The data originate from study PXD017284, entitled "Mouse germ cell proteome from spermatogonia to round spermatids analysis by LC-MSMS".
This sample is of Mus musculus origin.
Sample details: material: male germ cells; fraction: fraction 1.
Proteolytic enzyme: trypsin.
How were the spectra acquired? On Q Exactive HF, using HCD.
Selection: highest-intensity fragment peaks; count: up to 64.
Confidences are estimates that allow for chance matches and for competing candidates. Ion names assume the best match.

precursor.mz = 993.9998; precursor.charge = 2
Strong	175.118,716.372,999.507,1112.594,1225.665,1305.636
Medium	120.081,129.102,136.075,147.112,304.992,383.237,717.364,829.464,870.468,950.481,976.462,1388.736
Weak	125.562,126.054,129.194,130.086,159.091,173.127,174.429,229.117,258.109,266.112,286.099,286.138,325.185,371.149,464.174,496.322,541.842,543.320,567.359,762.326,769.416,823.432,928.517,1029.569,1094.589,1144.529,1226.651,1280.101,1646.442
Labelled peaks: 147.11 y1+ +K; 383.24 y3+ +HV; 496.32 y4+ +L; 567.36 y5+ +A; 769.42 y7+ +SD; 870.47 y8+ +T; 999.51 y9+ +E; 1112.59 y10+ +L; 1225.67 y11+ +I; 1388.74 y12+ +Y; 229.12 b2+ +VE; 286.14 b3+ +G; 762.33 b7+; 129.10 y1-H2O+; 130.09 y1-NH3+; 1094.59 y10-H2O+; 136.08 Y immonium
Putative IDs: {"VEGPSEYILETSDALHVK": 0.99}
Formula: C88H139N21O31; Monoisotopic mass: 1985.9946 Da; Mass error: -4.8 ppm; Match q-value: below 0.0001; Measured neutral mass: 1985.985 Da; Order not fixed by the main ion series: V1-E2, P4-E6, S12-D13, H16-V17